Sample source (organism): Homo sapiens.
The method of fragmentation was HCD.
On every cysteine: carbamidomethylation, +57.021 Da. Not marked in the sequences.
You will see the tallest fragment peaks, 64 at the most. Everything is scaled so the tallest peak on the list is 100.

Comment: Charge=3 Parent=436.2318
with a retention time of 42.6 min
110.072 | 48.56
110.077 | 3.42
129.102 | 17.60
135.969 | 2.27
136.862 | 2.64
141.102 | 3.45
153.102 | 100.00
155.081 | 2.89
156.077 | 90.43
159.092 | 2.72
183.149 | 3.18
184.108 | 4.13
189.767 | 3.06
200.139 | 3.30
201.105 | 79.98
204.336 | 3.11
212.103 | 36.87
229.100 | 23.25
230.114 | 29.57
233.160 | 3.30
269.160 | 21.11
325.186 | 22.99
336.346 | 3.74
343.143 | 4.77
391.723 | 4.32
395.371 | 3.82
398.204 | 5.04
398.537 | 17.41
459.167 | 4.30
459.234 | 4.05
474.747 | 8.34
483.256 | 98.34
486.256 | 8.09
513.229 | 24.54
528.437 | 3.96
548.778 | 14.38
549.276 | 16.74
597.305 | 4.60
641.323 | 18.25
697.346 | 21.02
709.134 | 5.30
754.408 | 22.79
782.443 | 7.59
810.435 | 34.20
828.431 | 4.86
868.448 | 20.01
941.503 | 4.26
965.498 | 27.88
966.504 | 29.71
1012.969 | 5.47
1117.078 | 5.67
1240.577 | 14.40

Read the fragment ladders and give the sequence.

The precursor sits at m/z 436.2318 with charge 3+, so the neutral mass is 1305.674 Da.

y-ion ladder, read starting at the C-terminus, from H2O plus a proton (19.018):
y1 156.077: +137.059 = H
y2 269.160: +113.083 = L/I
y3 398.204: +129.044 = E
y4 513.229: +115.025 = D
y5 641.323: +128.094 = K
y6 754.408: +113.085 = L/I
y7 868.448: +114.040 = N
y8 965.498: +97.050 = P
End of the y ladder to MH+: 341.18 = an unresolved gap

Putting the steps together: [341.18 Da]PNLKDELH. This is not a full sequence. Mass does not tell L from I, so L stands for either.

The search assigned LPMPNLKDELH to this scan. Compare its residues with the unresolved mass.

The gap of 341.18 is LPM, calculated 341.177.
Its calculated mass is 1305.675 Da, and the precursor gives 1305.674.

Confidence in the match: near certain
Marked peaks: 156.077 (y1) | 269.160 (y2) | 398.204 (y3) | 513.229 (y4) | 641.323 (y5) | 754.408 (y6) | 868.448 (y7) | 965.498 (y8) | 483.256 (y8 2+) | 548.778 (y9 2+) | 597.305 (y10 2+) | 398.537 (y10 3+) | 474.747 (y8-NH3 2+) | 183.149 (a2) | 184.108 (int PN-CO) | 201.105 (int PM-CO) | 212.103 (int PN) | 229.100 (int PM) | 325.186 (int PNL) | 343.143 (int MPN) | 486.256 (int LKDE) | 697.346 (int PNLKDE) | 110.072 (imm. H) | 549.276 (y9 2+ isotope) | 966.504 (y8 isotope)